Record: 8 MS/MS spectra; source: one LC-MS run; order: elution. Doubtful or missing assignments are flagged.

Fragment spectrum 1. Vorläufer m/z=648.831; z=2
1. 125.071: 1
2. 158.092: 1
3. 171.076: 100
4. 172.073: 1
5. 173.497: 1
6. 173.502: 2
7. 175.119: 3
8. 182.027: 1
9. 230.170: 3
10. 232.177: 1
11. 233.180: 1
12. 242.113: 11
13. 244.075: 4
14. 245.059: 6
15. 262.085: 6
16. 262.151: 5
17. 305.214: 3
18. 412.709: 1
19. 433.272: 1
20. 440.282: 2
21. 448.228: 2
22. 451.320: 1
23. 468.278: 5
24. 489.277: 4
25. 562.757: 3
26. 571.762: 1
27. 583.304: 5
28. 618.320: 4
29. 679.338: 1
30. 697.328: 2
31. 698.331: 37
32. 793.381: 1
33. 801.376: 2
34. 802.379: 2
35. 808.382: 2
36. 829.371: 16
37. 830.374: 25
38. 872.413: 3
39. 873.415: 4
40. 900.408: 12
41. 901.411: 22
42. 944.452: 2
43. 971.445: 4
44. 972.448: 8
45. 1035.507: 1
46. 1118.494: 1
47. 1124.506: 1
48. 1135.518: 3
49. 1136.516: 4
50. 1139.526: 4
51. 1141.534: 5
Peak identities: 175.119 [y1 +R]; 262.151 [y2 +S]; 489.277 [y4 +LN]; 808.382 [b4]; 1035.507 [b6 +LN]; 158.092 [y1-NH3]; 305.214 [cleaved tag]
Proposed peptides:
- [TMTpro]-MQEDLNSR | 65%
- [TMTpro]-MQDELNSR | 20%
Two adjacent residues could be the other way round.

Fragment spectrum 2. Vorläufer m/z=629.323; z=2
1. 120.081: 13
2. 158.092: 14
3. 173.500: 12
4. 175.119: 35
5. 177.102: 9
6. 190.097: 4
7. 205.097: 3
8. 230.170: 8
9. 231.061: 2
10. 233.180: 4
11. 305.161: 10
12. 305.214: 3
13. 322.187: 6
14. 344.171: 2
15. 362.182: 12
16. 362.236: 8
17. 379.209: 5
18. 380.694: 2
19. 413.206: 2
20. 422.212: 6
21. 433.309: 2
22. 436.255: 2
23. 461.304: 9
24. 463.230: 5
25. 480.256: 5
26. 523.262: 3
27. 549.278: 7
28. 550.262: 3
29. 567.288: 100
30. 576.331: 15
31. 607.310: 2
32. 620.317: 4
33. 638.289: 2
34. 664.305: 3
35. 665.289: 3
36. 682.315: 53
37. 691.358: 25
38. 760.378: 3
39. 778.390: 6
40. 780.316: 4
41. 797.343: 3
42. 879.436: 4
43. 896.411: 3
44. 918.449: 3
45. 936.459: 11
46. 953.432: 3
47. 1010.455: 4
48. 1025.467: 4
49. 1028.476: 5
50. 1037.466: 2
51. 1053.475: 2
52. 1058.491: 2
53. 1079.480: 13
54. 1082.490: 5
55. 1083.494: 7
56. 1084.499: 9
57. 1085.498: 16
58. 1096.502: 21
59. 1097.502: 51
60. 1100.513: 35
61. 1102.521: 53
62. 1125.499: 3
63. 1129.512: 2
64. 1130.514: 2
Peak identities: 175.119 [y1 +R]; 322.187 [y2 +F]; 379.209 [y3 +G]; 480.256 [y4 +T]; 567.288 [y5 +S]; 682.315 [y6 +D]; 797.343 [y7 +D]; 896.411 [y8 +V]; 362.236 [b1 +[TMTpro]-G]; 461.304 [b2 +V]; 576.331 [b3 +D]; 691.358 [b4 +D]; 778.390 [b5 +S]; 879.436 [b6 +T]; 936.459 [b7 +G]; 158.092 [y1-NH3]; 305.161 [y2-NH3]; 362.182 [y3-NH3]; 463.230 [y4-NH3]; 549.278 [y5-H2O]; 550.262 [y5-NH3]; 664.305 [y6-H2O]; 665.289 [y6-NH3]; 780.316 [y7-NH3]; 760.378 [b5-H2O]; 918.449 [b7-H2O]; 433.309 [a2]; 620.317 [prec-H2O++]; 177.102 [internal-GF-CO]; 205.097 [internal-GF]; 231.061 [internal-DD]; 120.081 [imm(F)]; 305.214 [cleaved tag]
Proposed peptides:
- [TMTpro]-GVDDSTGFR | 99%
Intensity explained: 58%
Bond coverage: 8 of 8
Stretches of unproven order: none

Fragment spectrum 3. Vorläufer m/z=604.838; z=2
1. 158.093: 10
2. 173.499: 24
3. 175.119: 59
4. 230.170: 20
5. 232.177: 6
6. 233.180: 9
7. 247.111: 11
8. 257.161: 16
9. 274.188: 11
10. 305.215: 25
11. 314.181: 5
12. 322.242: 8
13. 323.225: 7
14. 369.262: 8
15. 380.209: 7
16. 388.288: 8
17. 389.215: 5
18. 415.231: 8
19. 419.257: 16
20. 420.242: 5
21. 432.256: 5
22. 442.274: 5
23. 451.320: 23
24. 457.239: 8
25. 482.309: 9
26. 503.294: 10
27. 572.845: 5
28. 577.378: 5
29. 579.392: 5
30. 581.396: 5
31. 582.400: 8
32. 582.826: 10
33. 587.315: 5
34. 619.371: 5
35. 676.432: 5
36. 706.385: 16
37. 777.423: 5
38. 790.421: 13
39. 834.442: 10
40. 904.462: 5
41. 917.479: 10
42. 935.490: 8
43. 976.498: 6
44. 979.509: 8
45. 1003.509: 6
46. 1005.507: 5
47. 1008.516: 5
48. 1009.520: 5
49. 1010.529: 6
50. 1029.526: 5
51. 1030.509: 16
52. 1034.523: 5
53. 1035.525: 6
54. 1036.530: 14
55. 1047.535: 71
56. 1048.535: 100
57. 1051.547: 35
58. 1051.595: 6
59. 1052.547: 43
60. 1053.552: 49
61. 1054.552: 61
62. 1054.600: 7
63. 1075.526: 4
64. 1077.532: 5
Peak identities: 175.119 [y1 +R]; 274.188 [y2 +V]; 432.256 [y4 +GT]; 503.294 [y5 +A]; 790.421 [y7 +WT]; 419.257 [b1 +[TMTpro]-N]; 706.385 [b3 +WT]; 777.423 [b4 +A]; 834.442 [b5 +G]; 935.490 [b6 +T]; 158.093 [y1-NH3]; 257.161 [y2-NH3]; 415.231 [y4-NH3]; 917.479 [b6-H2O]; 305.215 [cleaved tag]
Proposed peptides:
- [TMTpro]-NWTAGTVR | 99%
Intensity explained: 24%
Bond coverage: 6 of 7
Stretches of unproven order: W2-T3

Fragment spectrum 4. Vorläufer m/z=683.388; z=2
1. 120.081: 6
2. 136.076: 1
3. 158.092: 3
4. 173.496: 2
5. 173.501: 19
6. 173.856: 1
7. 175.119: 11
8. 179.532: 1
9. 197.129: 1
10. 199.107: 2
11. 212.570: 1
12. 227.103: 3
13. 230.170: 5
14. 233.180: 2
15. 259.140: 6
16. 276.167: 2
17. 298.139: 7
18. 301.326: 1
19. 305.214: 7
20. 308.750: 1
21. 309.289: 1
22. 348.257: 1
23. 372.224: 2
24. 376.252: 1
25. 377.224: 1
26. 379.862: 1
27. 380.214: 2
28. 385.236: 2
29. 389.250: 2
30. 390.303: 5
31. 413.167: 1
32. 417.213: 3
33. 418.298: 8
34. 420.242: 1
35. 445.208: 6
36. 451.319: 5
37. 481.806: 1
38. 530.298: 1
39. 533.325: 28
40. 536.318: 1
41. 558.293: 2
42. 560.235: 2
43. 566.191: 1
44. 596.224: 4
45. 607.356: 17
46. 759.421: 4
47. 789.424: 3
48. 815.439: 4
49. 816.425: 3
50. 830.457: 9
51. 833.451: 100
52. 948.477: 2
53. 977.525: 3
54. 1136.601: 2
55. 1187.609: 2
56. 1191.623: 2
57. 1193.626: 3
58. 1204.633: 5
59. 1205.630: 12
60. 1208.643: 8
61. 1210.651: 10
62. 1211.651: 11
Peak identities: 175.119 [y1 +R]; 276.167 [y2 +T]; 389.250 [y3 +I]; 536.318 [y4 +F]; 607.356 [y5 +A]; 833.451 [y7 +PE]; 948.477 [y8 +D]; 418.298 [b1 +[TMTpro]-I]; 533.325 [b2 +D]; 759.421 [b4 +PE]; 830.457 [b5 +A]; 977.525 [b6 +F]; 158.092 [y1-NH3]; 259.140 [y2-NH3]; 372.224 [y3-NH3]; 815.439 [y7-H2O]; 816.425 [y7-NH3]; 390.303 [a1]; 199.107 [internal-PE-CO]; 227.103 [internal-PE]; 298.139 [internal-PEA]; 413.167 [internal-DPEA]; 445.208 [internal-PEAF]; 558.293 [internal-PEAFI]; 120.081 [imm(F)]; 305.214 [cleaved tag]
Proposed peptides:
- [TMTpro]-IDPEAFITR | 99%
Intensity explained: 67%
Bond coverage: 7 of 8
Stretches of unproven order: P3-E4

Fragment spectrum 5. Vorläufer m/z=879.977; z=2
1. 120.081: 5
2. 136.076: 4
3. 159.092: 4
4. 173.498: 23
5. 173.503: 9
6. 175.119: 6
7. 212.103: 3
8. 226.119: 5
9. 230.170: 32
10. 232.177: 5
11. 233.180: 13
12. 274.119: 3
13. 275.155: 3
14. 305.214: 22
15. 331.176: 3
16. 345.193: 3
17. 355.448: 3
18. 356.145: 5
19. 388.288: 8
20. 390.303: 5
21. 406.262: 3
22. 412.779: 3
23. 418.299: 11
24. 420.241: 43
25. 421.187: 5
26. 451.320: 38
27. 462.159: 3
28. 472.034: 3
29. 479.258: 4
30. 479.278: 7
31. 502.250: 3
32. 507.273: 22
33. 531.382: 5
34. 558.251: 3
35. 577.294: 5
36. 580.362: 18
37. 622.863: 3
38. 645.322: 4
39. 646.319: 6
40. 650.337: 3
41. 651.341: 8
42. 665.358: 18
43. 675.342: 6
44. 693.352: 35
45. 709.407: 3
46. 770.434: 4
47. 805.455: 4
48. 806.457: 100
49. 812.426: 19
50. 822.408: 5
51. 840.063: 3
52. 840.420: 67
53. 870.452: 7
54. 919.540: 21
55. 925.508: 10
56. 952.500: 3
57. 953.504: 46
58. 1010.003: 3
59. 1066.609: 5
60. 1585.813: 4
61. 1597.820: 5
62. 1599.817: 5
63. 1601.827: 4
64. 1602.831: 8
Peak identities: 451.320 [y1 +K[TMTpro]]; 580.362 [y2 +E]; 709.407 [y3 +E]; 806.457 [y4 +P]; 919.540 [y5 +L]; 1066.609 [y6 +F]; 420.241 [b1 +[TMTpro]-D]; 507.273 [b2 +S]; 693.352 [b3 +W]; 840.420 [b4 +F]; 953.504 [b5 +L]; 675.342 [b3-H2O]; 822.408 [b4-H2O]; 479.278 [a2]; 665.358 [a3]; 812.426 [a4]; 925.508 [a5]; 274.119 [internal-SW]; 356.145 [internal-PEE]; 421.187 [internal-SWF]; 120.081 [imm(F)]; 159.092 [imm(W)]; 305.214 [cleaved tag]
Proposed peptides:
- [TMTpro]-DSWFLPEEK[TMTpro] | 99%
Intensity explained: 68%
Bond coverage: 8 of 8
Stretches of unproven order: none

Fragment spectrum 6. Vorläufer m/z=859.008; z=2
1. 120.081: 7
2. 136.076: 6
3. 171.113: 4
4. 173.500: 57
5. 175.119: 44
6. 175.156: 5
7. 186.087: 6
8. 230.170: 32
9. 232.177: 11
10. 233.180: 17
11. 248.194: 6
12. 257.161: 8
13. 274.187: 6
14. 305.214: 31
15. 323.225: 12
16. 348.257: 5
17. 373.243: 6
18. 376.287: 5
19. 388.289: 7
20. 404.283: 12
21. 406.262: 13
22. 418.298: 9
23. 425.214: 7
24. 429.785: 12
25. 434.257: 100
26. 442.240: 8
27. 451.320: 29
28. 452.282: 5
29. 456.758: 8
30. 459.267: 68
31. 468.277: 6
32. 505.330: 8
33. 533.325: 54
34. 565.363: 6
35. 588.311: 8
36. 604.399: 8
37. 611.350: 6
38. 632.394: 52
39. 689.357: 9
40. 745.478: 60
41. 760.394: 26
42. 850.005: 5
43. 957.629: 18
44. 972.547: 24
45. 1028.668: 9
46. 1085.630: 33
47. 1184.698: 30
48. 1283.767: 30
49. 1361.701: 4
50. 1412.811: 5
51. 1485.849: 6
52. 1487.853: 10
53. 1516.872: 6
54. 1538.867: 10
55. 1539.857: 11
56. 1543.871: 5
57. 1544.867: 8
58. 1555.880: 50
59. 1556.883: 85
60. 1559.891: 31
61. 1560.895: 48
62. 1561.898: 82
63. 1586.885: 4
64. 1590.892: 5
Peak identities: 175.119 [y1 +R]; 274.187 [y2 +V]; 459.267 [y4 +GQ]; 588.311 [y5 +E]; 689.357 [y6 +T]; 760.394 [y7 +A]; 972.547 [y9 +LV]; 1085.630 [y10 +L]; 1184.698 [y11 +V]; 1283.767 [y12 +V]; 434.257 [b1 +[TMTpro]-E]; 533.325 [b2 +V]; 632.394 [b3 +V]; 745.478 [b4 +L]; 957.629 [b6 +LV]; 1028.668 [b7 +A]; 257.161 [y2-NH3]; 442.240 [y4-NH3]; 406.262 [a1]; 505.330 [a2]; 604.399 [a3]; 850.005 [prec-H2O++]; 171.113 [internal-VA]; 186.087 [internal-GQ]; 305.214 [cleaved tag]
Proposed peptides:
- [TMTpro]-EVVLLVATEGQVR | 99%
Intensity explained: 51%
Bond coverage: 10 of 12
Stretches of unproven order: L5-V6, G10-Q11

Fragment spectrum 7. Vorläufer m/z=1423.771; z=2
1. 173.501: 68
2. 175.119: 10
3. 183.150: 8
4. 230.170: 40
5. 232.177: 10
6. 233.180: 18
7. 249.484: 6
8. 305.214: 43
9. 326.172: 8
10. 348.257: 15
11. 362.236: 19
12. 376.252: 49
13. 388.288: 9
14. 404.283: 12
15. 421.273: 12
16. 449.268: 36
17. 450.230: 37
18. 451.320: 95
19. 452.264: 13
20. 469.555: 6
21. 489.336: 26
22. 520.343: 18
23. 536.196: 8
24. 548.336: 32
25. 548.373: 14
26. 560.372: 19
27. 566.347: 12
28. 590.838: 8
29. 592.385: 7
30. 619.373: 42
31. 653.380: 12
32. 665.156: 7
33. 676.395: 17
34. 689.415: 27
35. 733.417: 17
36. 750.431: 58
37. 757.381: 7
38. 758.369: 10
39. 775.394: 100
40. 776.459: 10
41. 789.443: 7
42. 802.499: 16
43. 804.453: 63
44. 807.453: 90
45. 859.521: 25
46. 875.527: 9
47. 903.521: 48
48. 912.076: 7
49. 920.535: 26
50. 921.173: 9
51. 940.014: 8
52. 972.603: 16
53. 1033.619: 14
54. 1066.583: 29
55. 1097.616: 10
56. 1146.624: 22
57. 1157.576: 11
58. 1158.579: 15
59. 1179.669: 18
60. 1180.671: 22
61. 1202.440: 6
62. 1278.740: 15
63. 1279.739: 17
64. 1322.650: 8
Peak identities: 451.320 [y1 +K[TMTpro]]; 566.347 [y2 +D]; 653.380 [y3 +S]; 750.431 [y4 +P]; 807.453 [y5 +G]; 920.535 [y6 +L]; 1033.619 [y7 +L]; 362.236 [b1 +[TMTpro]-G]; 449.268 [b2 +S]; 548.336 [b3 +V]; 619.373 [b4 +A]; 676.395 [b5 +G]; 733.417 [b6 +G]; 804.453 [b7 +A]; 903.521 [b8 +V]; 1066.583 [b9 +Y]; 1179.669 [b10 +L]; 1278.740 [b11 +V]; 789.443 [y5-H2O]; 421.273 [a2]; 520.343 [a3]; 776.459 [a7]; 875.527 [a8]; 536.196 [internal-YDQE]; 305.214 [cleaved tag]; 1180.671 [b10 isotope]; 1279.739 [b11 isotope]
Proposed peptides:
- [TMTpro]-GSVAGGAVYLVYDQELLGPSDK[TMTpro] | 99%
Intensity explained: 53%
Bond coverage: 18 of 21
Stretches of unproven order: Y12-E15

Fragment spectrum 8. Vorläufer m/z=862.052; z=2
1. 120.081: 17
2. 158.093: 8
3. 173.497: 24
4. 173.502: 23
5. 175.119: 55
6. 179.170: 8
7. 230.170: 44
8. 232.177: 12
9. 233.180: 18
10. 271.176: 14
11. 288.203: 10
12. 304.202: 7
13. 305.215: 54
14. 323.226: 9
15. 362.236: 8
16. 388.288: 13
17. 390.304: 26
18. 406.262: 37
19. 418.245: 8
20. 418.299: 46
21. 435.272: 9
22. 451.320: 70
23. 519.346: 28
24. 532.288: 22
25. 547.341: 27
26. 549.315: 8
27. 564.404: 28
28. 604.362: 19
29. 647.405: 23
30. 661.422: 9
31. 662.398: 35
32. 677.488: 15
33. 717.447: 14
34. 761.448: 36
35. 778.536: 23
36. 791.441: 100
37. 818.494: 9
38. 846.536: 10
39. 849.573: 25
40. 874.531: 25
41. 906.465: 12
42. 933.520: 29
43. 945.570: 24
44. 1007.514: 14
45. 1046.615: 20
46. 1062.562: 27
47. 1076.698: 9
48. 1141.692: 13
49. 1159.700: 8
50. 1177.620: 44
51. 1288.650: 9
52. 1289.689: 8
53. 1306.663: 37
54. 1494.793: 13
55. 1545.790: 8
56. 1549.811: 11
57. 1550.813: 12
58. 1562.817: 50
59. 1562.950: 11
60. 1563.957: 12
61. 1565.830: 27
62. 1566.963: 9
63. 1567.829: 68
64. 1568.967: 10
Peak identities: 451.320 [y1 +K[TMTpro]]; 564.404 [y2 +L]; 677.488 [y3 +L]; 778.536 [y4 +T]; 849.573 [y5 +A]; 1076.698 [y7 +NI]; 406.262 [b1 +[TMTpro]-T]; 519.346 [b2 +L]; 647.405 [b3 +Q]; 761.448 [b4 +N]; 874.531 [b5 +I]; 945.570 [b6 +A]; 1046.615 [b7 +T]; 1159.700 [b8 +L]; 1141.692 [b8-H2O]; 846.536 [a5]; 305.215 [cleaved tag]
Proposed peptides:
- [TMTpro]-TLQNIATLLK[TMTpro] | 99%
Intensity explained: 31%
Bond coverage: 9 of 9
Stretches of unproven order: none
Probable second peptide in the scan: [TMTpro]-LEGLTDEINFLR/2 at m/z 862.48, with 175.119 [y1]; 288.203 [y2]; 435.272 [y3]; 547.341 [b2]; 549.315 [y4]; 604.362 [b3]; 662.398 [y5]; 717.447 [b4]; 791.441 [y6]; 818.494 [b5]; 906.465 [y7]; 933.520 [b6]; 1007.514 [y8]; 1062.562 [b7]; 1177.620 [y10]; 1289.689 [b9]; 1306.663 [y11]

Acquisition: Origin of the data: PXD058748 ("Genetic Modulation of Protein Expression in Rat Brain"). The biological source of the sample is Rattus norvegicus. The proteins had been digested by trypsin. The instrument was Orbitrap Fusion, and the fragmentation method was HCD.